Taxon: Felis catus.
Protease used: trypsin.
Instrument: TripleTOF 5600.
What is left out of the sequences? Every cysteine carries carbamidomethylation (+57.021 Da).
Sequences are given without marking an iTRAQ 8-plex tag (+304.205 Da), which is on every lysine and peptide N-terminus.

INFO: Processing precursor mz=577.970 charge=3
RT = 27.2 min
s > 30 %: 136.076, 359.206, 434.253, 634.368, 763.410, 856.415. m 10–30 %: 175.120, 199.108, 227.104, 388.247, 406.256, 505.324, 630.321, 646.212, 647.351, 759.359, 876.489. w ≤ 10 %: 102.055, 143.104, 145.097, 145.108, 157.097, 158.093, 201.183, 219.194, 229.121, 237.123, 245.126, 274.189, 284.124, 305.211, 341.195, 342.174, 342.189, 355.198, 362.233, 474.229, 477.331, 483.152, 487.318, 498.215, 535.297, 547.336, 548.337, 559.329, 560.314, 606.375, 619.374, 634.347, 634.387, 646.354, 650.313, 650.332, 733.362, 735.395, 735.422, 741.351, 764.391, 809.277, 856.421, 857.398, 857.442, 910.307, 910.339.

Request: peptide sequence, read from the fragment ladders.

The uncharged mass of the precursor at m/z 577.970 (3+) is 1730.888 Da.

y ions: C-terminus first, starting mass water plus a proton (19.018):
y1 175.120: +156.102 = R
y3 359.206: +184.086 = a gap, perhaps P + S
y4 474.229: +115.023 = D
y 630.321: +156.092 = a gap, perhaps R, or G + V
y 759.359: +129.038 = E
y 856.415: +97.056 = P
Spacing between the final y ion and MH+: 875.48 = a stretch that the mass alone does not identify

Reading the b ions from the N-terminus, with a proton (1.007) as the start:
b1 406.256: +405.249 = T with the terminal +304.21
b2 505.324: +99.068 = V
b3 634.368: +129.044 = E
b4 763.410: +129.042 = E
b5 876.489: +113.079 = L/I

These steps get as far as TVEELPE[156.092]D[184.086]R, leaving the gaps open. Mass does not tell L from I, so L stands for either.

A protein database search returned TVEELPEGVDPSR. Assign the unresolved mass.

156.092 = GV (calculated 156.090)
184.086 = PS (calculated 184.085)
Its calculated mass is 1730.899 Da, and the precursor gives 1730.888.

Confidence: 0.99
What each peak is: Imm-E (102.055), GV internal (157.097), y1-NH3+ (158.093), y1+ (175.120), PE-CO internal (199.108), PE internal (227.104), y2-NH3+ (245.126), PEG internal (284.124), tag ion (305.211), y3-H2O+ (341.195), y3-NH3+ (342.174), y3+ (359.206), b1+ (406.256), y4+ (474.229), a2+ (477.331), b2-H2O+ (487.318), PEGVD internal (498.215), b2+ (505.324), a3+ (606.375), y6+ (630.321), b3+ (634.368), y7-H2O+ (741.351), y7+ (759.359), b4+ (763.410), y8+ (856.415), b5+ (876.489)